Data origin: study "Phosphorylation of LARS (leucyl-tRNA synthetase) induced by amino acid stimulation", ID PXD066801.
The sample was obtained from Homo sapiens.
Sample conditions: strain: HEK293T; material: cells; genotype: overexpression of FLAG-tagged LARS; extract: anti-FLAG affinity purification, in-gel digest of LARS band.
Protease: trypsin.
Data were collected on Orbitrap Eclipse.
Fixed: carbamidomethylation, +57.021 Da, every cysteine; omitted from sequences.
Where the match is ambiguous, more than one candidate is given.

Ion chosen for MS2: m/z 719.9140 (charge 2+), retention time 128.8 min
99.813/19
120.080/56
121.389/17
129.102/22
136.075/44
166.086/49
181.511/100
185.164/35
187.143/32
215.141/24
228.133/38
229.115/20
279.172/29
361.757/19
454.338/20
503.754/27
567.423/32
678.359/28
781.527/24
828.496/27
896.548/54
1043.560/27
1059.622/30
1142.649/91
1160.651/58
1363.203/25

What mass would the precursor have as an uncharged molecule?
From (m/z − 1.00728) × 2 we get 1437.813 Da.

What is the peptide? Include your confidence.
KLLVLDVDYTLF
Assignment confidence: confident, 99%

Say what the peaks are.
b10-H2O at 1142.649, b10 at 1160.651, immonium F at 120.080, b8 at 896.548, y1 at 166.086, immonium Y at 136.075, b5 at 567.423, int TL-CO at 187.143, b9 at 1059.622, y2 at 279.172, b7 at 781.527, int TL at 215.141, b4 at 454.338